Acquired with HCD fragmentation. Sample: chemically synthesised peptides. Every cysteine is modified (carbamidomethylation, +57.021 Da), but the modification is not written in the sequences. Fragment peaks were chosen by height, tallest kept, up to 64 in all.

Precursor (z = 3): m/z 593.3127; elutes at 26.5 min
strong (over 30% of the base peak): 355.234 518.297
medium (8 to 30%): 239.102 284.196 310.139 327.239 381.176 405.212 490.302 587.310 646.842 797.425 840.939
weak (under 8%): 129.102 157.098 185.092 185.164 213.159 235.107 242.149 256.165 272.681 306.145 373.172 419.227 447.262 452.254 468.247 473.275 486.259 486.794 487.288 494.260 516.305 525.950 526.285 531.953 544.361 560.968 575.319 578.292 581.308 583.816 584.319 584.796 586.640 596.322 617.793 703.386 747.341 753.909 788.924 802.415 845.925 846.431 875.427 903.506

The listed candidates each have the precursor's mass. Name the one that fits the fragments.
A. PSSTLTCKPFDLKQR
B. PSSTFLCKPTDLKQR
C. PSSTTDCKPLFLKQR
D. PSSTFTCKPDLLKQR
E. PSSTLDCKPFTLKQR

Choose A, PSSTLTCKPFDLKQR. b and y ions matched: 19 for A, 10 for B, 10 for C, 10 for D and 12 for E.

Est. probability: 99%
Peak identities:
m/z 157.10: a2
m/z 185.09: b2
m/z 272.68: y4²⁺
m/z 373.17: b4
m/z 452.25: y7²⁺
m/z 468.25: b5-H2O
m/z 486.26: b5
m/z 516.31: y8²⁺
m/z 531.95: y13³⁺
m/z 544.36: y4
m/z 560.97: y14³⁺
m/z 587.31: b6
m/z 596.32: y9²⁺
m/z 617.79: b11²⁺
m/z 646.84: y10²⁺
m/z 703.39: y11²⁺
m/z 747.34: b7
m/z 753.91: y12²⁺
m/z 788.92: y13-NH3²⁺
m/z 797.43: y13²⁺
m/z 802.42: b14²⁺
m/z 840.94: y14²⁺
m/z 875.43: b8
m/z 903.51: y7